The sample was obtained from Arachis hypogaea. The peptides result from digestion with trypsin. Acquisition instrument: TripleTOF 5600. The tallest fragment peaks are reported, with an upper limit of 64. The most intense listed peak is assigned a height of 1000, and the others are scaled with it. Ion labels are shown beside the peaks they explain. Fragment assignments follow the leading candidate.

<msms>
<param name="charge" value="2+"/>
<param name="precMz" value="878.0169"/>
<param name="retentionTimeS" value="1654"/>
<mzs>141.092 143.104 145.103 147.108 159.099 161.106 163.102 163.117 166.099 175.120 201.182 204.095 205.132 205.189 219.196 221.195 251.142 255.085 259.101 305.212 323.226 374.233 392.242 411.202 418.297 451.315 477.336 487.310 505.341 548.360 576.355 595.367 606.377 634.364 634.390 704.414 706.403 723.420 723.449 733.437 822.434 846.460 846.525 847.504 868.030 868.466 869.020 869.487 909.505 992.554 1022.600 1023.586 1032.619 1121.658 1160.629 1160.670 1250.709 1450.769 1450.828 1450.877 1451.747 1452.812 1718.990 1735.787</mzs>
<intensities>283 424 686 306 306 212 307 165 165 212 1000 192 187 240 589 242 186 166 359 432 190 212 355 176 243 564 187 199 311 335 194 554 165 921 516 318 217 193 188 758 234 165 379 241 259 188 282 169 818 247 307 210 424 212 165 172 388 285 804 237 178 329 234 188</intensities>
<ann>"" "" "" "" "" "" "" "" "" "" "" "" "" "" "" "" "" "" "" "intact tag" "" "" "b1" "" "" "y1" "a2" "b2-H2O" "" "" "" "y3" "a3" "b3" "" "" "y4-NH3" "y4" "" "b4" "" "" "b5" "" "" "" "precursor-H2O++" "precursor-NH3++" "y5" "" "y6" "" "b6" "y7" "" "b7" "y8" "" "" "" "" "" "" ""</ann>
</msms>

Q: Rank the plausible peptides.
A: [+304.2054]-SLEVIWQGSK[+304.2054]
How sure: 99%

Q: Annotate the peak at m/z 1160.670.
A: m/z 1160.670 is due to b7, that is, the first 7 residues (SLEVIWQ), charge 1+.